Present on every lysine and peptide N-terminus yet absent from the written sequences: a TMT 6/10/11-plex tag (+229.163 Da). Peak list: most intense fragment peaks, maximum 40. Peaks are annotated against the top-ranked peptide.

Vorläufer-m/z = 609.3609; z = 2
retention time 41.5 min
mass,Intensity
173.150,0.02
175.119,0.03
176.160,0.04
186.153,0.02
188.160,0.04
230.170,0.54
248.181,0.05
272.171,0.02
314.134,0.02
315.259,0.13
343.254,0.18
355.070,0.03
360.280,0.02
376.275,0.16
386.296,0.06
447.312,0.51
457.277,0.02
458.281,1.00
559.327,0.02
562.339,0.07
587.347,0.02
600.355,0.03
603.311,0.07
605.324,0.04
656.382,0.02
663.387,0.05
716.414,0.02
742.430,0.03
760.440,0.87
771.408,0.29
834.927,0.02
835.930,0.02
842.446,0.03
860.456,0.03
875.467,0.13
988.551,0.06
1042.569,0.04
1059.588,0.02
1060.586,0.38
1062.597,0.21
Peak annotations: 230.170 whole tag, 314.134 int(DPT), 315.259 a1+, 343.254 b1+, 376.275 y1+, 447.312 y2+, 458.281 b2+, 562.339 y3+, 600.355 precursor-H2O++, 656.382 b4+, 663.387 y4+, 742.430 y5-H2O+, 760.440 y5+, 771.408 b5+, 842.446 b6+, 875.467 y6+
Potential peptides:
1) LDPTDAK | 0.99
Modifications: only the fixed ones
Molecular formula: C48[13C]8H94N10[15N]2O17
Monoisotopic mass: 1216.7069 Da
Precursor error: +0.3 ppm
Share of listed intensity explained: 76%
Cleavages seen: 6 of 6
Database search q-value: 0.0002
Residues the ladder does not order: none

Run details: The sample analysed here came from Drosophila melanogaster. Conditions of this sample: run type: fraction series; strain: w1118; material: thorax (skeletal muscle), male; mixed conditions: age 1 week and 8 weeks; fraction: 12. The peptides come from proteins digested with trypsin. MS instrument: Orbitrap Fusion | fragmentation: HCD.